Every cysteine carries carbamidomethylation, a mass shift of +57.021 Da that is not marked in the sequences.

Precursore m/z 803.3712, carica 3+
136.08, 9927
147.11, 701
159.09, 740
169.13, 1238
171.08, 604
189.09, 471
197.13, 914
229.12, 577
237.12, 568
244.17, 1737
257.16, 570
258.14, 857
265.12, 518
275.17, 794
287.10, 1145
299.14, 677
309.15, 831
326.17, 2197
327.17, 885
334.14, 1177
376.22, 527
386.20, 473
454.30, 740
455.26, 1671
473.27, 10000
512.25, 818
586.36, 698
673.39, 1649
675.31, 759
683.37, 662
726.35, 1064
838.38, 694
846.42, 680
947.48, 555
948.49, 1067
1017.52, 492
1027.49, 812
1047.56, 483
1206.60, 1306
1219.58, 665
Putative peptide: STYPVEWYYSDTNESIPTQK, 90%
Modifications: none; Chemical formula: C109H154N24O38; Error: +2.6 ppm; Species: Mus musculus; Precursor neutral mass: 2407.092 Da; Stretches of unproven order: S1-T2, Y3-Y9, S10-D11, T12-E14
Fragment assignments: 147.11 -> y_1+ | 275.17 -> y_2+ | 376.22 -> y_3+ | 473.27 -> y_4+ | 586.36 -> y_5+ | 673.39 -> y_6+ | 1017.52 -> y_9+ | 1219.58 -> y_11+ | 189.09 -> b_2+ | 257.16 -> y_2-H2O+ | 258.14 -> y_2-NH3+ | 455.26 -> y_4-H2O+ | 171.08 -> b_2-H2O+ | 334.14 -> b_3-H2O+ | 169.13 -> int(PV-CO) | 197.13 -> int(PV) | 229.12 -> int(VE) | 237.12 -> int(TY-CO) | 265.12 -> int(TY) | 309.15 -> int(PTQ-H2O) | 326.17 -> int(PVE) | 327.17 -> int(PTQ) | 512.25 -> int(PVEW) | 675.31 -> int(PVEWY) | 838.38 -> int(PVEWYY) | 136.08 -> imm Y | 159.09 -> imm W

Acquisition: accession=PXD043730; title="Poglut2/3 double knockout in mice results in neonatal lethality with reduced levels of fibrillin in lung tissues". The material is from Mus musculus. Digestion enzyme: trypsin. Peptides were fragmented with HCD and the spectra were recorded on Q Exactive.